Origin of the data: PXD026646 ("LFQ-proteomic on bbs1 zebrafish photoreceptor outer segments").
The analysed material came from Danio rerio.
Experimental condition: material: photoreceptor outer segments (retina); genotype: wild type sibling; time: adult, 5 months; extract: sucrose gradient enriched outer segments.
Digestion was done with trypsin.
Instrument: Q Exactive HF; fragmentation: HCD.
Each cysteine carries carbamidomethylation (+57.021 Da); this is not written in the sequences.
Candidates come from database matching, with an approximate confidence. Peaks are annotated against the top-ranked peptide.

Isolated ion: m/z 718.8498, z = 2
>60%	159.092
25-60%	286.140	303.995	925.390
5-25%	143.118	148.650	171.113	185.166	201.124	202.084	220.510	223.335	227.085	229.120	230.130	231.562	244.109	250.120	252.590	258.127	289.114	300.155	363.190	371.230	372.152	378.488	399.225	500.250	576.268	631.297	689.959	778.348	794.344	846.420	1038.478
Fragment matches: y3 +SKE at 363.190 | y4 +H at 500.250 | y5 +M at 631.297 | y6 +Y at 794.344 | y7 +M at 925.390 | y8 +L at 1038.478 | b2 +VA at 171.113 | b3 +D at 286.140 | b4 +L at 399.225 | a2 at 143.118 | a4 at 371.230 | int ADL at 300.155
Hits: {"VADLLMYMHSKE": 0.99}
Formula: C63H101N15O19S2
Precursor error: +0.8 ppm
Cleavages seen: 8 of 11
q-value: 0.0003
Organism: Danio rerio
Observed mass: 1435.685 Da
Order taken from the database: V1-A2, S10-E12